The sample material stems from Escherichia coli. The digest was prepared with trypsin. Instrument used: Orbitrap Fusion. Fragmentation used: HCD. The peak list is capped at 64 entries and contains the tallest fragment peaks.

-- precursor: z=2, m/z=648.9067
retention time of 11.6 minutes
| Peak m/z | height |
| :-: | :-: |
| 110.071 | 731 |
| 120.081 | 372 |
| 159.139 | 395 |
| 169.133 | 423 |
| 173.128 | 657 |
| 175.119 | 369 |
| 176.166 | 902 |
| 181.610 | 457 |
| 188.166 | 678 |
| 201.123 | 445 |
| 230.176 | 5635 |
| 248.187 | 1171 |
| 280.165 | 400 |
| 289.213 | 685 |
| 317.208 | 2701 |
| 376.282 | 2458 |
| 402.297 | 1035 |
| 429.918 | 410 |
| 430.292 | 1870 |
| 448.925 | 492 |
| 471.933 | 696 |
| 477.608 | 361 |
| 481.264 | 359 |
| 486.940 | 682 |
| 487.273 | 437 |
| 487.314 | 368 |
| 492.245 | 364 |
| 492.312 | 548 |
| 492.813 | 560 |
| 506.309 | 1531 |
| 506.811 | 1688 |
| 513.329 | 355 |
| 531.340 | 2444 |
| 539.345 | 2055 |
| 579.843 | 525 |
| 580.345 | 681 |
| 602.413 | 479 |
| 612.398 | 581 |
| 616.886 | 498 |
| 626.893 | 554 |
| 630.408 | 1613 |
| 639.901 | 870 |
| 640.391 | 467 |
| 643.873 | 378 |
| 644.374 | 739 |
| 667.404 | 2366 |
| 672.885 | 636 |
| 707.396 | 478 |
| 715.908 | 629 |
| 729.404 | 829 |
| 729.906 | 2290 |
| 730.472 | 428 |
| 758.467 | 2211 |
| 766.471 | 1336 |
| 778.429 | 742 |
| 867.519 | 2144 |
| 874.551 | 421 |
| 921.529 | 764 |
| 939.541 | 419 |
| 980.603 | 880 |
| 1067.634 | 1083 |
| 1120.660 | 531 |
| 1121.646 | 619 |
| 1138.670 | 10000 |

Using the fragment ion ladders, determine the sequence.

Given a precursor m/z of 648.9067 and a charge of 2+, the neutral mass equals 1295.799 Da.

y series, read from the C-terminus, beginning at water plus a proton (19.018):
y1 376.282: +357.264 = K(+229.16)
y2 539.345: +163.063 = Y
y3 667.404: +128.059 = Q
y4 766.471: +99.067 = V
y5 867.519: +101.048 = T
y6 980.603: +113.084 = L/I
MH+ - last y ion: 316.20 = S with the terminal +229.16

The b series is read from the N-terminus and starts from a proton (1.007):
b1 317.208: +316.201 = S with the terminal +229.16
b2 430.292: +113.084 = L/I
b3 531.340: +101.048 = T
b4 630.408: +99.068 = V
b5 758.467: +128.059 = Q
b6 921.529: +163.062 = Y
From the last b ion to the whole peptide (MH+, less water): 357.27 = K(+229.16)

(tmt)-SITVQYK(tmt) is the matched peptide, and its calculated mass is 1295.785 Da. Note that the steps do not separate L from I.

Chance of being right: 99%
What each peak is: a1+ = 289.213 | b1+ = 317.208 | y1+ = 376.282 | a2+ = 402.297 | b2+ = 430.292 | b3-H2O+ = 513.329 | b3+ = 531.340 | y2+ = 539.345 | a4+ = 602.413 | b4-H2O+ = 612.398 | b4+ = 630.408 | precursor-H2O++ = 639.901 | precursor-NH3++ = 640.391 | y3+ = 667.404 | a5+ = 730.472 | b5+ = 758.467 | y4+ = 766.471 | y5+ = 867.519 | b6+ = 921.529 | y6+ = 980.603